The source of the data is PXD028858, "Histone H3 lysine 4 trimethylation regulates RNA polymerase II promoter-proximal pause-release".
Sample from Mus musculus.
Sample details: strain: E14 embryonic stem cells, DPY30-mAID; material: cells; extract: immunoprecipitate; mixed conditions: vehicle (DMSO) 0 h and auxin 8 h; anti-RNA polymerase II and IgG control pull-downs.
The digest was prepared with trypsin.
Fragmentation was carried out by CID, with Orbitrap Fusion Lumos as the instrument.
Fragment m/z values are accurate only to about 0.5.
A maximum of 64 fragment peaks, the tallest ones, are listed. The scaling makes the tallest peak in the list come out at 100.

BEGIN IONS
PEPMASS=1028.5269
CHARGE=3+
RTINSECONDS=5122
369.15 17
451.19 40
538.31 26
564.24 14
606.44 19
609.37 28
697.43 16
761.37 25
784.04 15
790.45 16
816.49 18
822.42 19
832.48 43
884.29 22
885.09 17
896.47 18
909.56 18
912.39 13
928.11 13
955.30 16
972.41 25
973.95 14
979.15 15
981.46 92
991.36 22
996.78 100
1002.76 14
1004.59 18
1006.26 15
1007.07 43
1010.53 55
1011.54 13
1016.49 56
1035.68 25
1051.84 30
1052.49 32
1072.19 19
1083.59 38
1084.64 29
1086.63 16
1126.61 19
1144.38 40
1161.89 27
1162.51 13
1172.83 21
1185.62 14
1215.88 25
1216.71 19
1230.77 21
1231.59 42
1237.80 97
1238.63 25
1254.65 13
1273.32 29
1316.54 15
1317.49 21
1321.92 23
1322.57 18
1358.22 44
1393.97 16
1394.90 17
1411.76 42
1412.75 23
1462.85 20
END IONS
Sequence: (tmtpro)-IVEDAPPIDLQAEAQHAS(-h2o)GEVEEPPR
P(correct): 0.25
Competing matches: (tmtpro)-IVEDAPPIDLQAEAQHASGEVE(-h2o)EPPR (confidence 0.05); (tmtpro)-IVEDAPPIDLQAEAQHASGEVEE(-h2o)PPR (confidence 0.05)
The peaks do not settle the modification site.
Neutral mass: 3082.559 Da
Explained peaks (best match):
ion	m/z
y3	369.15
y5-H2O	609.37
b4	761.37
b5	832.48
b14^2	884.29
y8	912.39
y9	981.46
b16^2	1016.49
y10	1052.49
b18^2	1086.63
y21^2	1126.61
y22^2	1162.51
b9	1254.65
y12	1317.49
b23^2	1358.22